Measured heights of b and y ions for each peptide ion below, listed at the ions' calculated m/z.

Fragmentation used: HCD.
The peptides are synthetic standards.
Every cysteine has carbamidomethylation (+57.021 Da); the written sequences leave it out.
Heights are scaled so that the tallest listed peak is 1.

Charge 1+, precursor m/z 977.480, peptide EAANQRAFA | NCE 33
-----
272.124;0.10 = b3
386.167;0.16 = b4
464.262;0.20 = y4
514.226;0.18 = b5
592.320;0.21 = y5
670.327;0.77 = b6
741.364;0.26 = b7
777.400;0.14 = y7
848.437;1.00 = y8
888.432;0.38 = b8
-----

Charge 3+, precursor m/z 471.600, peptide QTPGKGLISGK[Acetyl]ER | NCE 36
-----
175.119;0.10 = y1
230.114;0.05 = b2
266.148;0.01 = y4++
304.162;0.05 = y2
474.267;0.05 = y3
515.306;0.05 = y9++
531.289;0.31 = y4
543.817;0.02 = y10++
592.343;0.11 = y11++
618.321;1.00 = y5
731.405;0.29 = y6
844.489;0.07 = y7
901.510;0.26 = y8
1029.605;0.02 = y9
1086.627;0.05 = y10
-----

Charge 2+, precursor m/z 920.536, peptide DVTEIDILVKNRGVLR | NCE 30
-----
175.119;0.20 = y1
215.103;0.02 = b2
288.203;0.02 = y2
316.150;0.11 = b3
444.293;0.06 = y4
445.193;0.06 = b4
527.846;0.03 = y9++
558.277;0.03 = b5
584.388;1.00 = y10++
600.394;0.02 = y5
641.901;0.05 = y11++
673.304;0.06 = b6
698.443;0.16 = y12++
714.437;0.03 = y6
762.965;0.03 = y13++
786.388;0.03 = b7
813.489;0.06 = y14++
863.023;0.62 = y15++
941.600;0.02 = y8
1054.684;0.02 = y9
1282.795;0.03 = y11
1396.779;0.02 = b12
1665.953;0.06 = b15
-----

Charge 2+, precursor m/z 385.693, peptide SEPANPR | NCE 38
-----
175.119;0.24 = y1
217.082;0.12 = b2
272.172;0.34 = y2
277.656;0.19 = y5++
386.215;0.28 = y3
457.252;0.86 = y4
554.305;1.00 = y5
-----

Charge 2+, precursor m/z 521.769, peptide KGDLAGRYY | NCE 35
-----
182.081;0.78 = y1
186.124;0.10 = b2
301.151;0.23 = b3
345.145;0.09 = y2
349.701;0.06 = b7++
414.235;0.06 = b4
429.211;0.01 = y7++
431.233;0.05 = b8++
485.272;0.06 = b5
542.293;0.01 = b6
558.267;0.32 = y4
629.304;0.52 = y5
742.388;0.46 = y6
857.415;0.27 = y7
914.437;1.00 = y8
-----

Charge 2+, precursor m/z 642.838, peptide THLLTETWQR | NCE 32
-----
175.119;0.08 = y1
239.114;1.00 = b2
303.178;0.02 = y2
352.198;0.52 = b3
465.282;0.05 = b4
489.257;0.03 = y3
566.330;0.01 = b5
590.305;0.12 = y4
592.315;0.13 = y9++
719.347;0.10 = y5
820.395;0.39 = y6
933.479;0.66 = y7
1046.563;0.80 = y8
-----

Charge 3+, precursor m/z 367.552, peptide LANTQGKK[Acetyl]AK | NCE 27
-----
147.113;0.07 = y1
185.128;0.06 = b2
388.255;0.16 = y3
401.743;0.33 = y7++
458.764;0.49 = y8++
494.283;1.00 = y9++
573.372;0.39 = y5
701.430;0.06 = y6
802.478;0.10 = y7
-----

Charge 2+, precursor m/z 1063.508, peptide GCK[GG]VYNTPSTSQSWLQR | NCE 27
-----
175.119;0.08 = y1
303.178;0.05 = y2
416.262;0.05 = y3
460.197;0.18 = b3
559.266;0.23 = b4
602.341;0.03 = y4
689.373;0.04 = y5
722.329;0.16 = b5
817.432;0.05 = y6
836.372;0.08 = b6
904.464;0.10 = y7
937.420;0.17 = b7
954.982;0.03 = y15++
1005.511;0.03 = y8
1034.997;0.03 = y16++
1092.543;0.04 = y9
1189.596;1.00 = y10
1290.644;0.29 = y11
1404.687;0.26 = y12
1567.750;0.39 = y13
1666.818;0.12 = y14
-----

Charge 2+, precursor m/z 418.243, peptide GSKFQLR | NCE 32
-----
145.061;0.03 = b2
175.119;0.18 = y1
288.203;0.07 = y2
346.216;0.10 = y5++
389.732;0.05 = y6++
416.262;0.25 = y3
420.224;0.07 = b4
563.330;1.00 = y4
691.425;0.16 = y5
-----

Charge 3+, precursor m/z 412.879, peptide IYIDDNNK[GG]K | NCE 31
-----
147.113;0.10 = y1
277.155;0.50 = b2
389.251;0.33 = y2
424.199;0.04 = y6++
480.741;0.03 = y7++
503.294;0.21 = y3
617.337;0.21 = y4
732.363;0.32 = y5
734.336;0.07 = b6
847.390;1.00 = y6
848.378;0.32 = b7
960.474;0.08 = y7
-----

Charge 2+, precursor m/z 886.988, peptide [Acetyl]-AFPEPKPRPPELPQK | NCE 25
-----
147.113;0.03 = y1
261.123;0.07 = b2
275.171;0.02 = y2
358.176;0.07 = b3
372.224;0.51 = y3
485.308;0.16 = y4
487.219;0.02 = b4
531.309;0.02 = y9++
643.883;0.73 = y11++
644.838;0.02 = b11++
701.380;0.03 = b12++
708.404;0.02 = y12++
749.906;0.04 = b13++
756.930;1.00 = y13++
808.456;0.09 = y7
813.936;0.17 = b14++
830.464;0.27 = y14++
964.557;0.01 = y8
965.520;0.07 = b8
1061.610;0.22 = y9
1189.705;0.01 = y10
1286.758;0.22 = y11
1288.668;0.12 = b11
1401.753;0.23 = b12
1415.801;0.04 = y12
1512.853;0.08 = y13
-----